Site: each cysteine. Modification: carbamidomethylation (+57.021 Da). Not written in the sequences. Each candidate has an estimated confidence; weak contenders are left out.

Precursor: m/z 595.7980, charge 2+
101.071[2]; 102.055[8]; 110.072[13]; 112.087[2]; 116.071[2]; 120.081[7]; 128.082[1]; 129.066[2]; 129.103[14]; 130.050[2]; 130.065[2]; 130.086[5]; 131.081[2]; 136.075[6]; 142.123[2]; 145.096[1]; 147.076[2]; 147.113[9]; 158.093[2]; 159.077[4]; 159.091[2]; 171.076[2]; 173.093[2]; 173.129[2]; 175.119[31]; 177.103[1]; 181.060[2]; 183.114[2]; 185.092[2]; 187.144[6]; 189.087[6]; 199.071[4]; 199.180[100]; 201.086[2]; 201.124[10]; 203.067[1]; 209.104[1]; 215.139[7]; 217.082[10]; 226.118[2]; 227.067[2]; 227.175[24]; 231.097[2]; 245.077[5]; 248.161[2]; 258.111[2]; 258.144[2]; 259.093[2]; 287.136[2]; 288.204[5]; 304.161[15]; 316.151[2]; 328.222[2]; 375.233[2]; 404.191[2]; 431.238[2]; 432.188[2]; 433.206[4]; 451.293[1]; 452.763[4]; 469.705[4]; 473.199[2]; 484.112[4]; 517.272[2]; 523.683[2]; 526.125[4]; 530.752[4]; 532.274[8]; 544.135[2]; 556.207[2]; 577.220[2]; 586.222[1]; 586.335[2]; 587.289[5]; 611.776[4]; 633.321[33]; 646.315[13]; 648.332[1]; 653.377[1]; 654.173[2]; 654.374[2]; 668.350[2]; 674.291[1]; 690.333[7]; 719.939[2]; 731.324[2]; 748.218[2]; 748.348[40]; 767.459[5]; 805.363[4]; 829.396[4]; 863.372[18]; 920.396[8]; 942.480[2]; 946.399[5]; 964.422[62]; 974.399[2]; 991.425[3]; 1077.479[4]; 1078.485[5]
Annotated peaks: 175.12 is y(1), 304.16 is y(2), 433.21 is y(3), 532.27 is y(4), 633.32 is y(5), 748.35 is y(6), 863.37 is y(7), 432.19 is y(7)++, 964.42 is y(8), 227.18 is b(2), 328.22 is b(3), 158.09 is y(1)-NH3, 287.14 is y(2)-NH3, 731.32 is y(6)-NH3, 199.18 is a(2), 587.29 is p-NH3++, 173.13 is internal TV-CO, 183.11 is internal TV-H2O, 187.14 is internal IT-CO, 189.09 is internal TD-CO, 199.07 is internal TD-H2O, 201.12 is internal TV, 215.14 is internal IT, 217.08 is internal TD, 231.10 is internal EE-CO, 259.09 is internal EE, 316.15 is internal N(deam)TV, 102.06 is imm(E), 112.09 is imm(R-NH3)
Leading candidate: LITDN(deam)TVEER (almost certain, 99%)
Modifications: deamidation on N5
Formula: C49H83N13O21
Calculated mass: 1189.5826 Da
Precursor mass error: -1.0 ppm
Bond coverage: 8 of 9
Protein match: SWI/SNF-related matrix-associated actin-dependent regulator of chromatin subfamily A member 1 (SMARCA1, P28370)
Location: 610-619
Neutral mass: 1189.581 Da
Residues whose order the peaks leave open: none

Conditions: Organism(s): Homo sapiens. Sample details: method: Q Exactive, LC-MS/MS. The protease here was trypsin. The data were collected using HCD fragmentation.